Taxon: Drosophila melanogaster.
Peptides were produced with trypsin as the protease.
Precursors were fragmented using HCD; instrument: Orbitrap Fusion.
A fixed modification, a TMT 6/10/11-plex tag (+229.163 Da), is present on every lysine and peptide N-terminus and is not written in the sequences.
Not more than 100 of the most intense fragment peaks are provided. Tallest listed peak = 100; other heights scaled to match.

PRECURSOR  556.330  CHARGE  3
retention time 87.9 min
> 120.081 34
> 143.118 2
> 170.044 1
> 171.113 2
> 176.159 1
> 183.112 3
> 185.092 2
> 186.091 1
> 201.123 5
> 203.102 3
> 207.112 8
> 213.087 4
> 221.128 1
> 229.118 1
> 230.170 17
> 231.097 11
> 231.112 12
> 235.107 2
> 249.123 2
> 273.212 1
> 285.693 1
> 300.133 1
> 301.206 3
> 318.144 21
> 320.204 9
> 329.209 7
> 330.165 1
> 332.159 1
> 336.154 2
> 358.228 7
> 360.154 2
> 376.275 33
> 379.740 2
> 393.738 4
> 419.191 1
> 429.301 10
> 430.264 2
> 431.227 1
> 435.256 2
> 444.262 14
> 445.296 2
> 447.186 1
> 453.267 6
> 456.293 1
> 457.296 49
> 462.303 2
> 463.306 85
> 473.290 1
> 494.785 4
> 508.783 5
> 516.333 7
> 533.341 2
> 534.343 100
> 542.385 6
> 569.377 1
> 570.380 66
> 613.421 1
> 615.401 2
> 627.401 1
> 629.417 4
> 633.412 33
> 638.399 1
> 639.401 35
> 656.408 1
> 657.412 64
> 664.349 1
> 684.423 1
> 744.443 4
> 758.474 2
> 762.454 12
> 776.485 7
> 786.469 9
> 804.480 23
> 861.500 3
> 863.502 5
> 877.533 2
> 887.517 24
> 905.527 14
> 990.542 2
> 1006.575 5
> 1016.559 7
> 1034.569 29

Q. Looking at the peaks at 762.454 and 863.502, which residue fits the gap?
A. The peaks are 101.048 apart, matching threonine (T) with residue mass 101.048.

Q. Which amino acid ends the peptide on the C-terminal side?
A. Lysine (K)

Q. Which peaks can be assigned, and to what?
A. [(534.34, "y3"), (463.31, "y2"), (570.38, "b4"), (657.41, "b5"), (457.30, "b3"), (639.40, "b5-H2O"), (120.08, "imm(F)"), (633.41, "y4"), (376.28, "y1"), (1034.57, "b8"), (887.52, "b7-H2O"), (804.48, "b6"), (318.14, "internal SFT-H2O"), (230.17, "whole tag"), (905.53, "b7"), (762.45, "y5"), (231.11, "internal FT-H2O"), (231.10, "internal TE"), (429.30, "a3"), (786.47, "b6-H2O"), (207.11, "internal SF-CO"), (776.49, "a6"), (516.33, "y3-H2O"), (358.23, "b2"), (1016.56, "b8-H2O"), (542.39, "a4"), (1006.58, "a8"), (863.50, "y6"), (201.12, "internal IS"), (213.09, "internal TE-H2O"), (744.44, "y5-H2O"), (629.42, "a5"), (203.10, "internal TE-CO"), (301.21, "b1"), (183.11, "internal IS-H2O"), (615.40, "y4-H2O"), (877.53, "a7"), (445.30, "y2-H2O"), (249.12, "internal FT"), (235.11, "internal SF"), (143.12, "internal VA-CO"), (336.15, "internal SFT"), (171.11, "internal VA"), (273.21, "a1"), (221.13, "internal FT-CO"), (330.17, "internal TEV"), (229.12, "internal EV")]

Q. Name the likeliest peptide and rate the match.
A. AGVISFTEVASK
Assignment confidence: very strong, 99%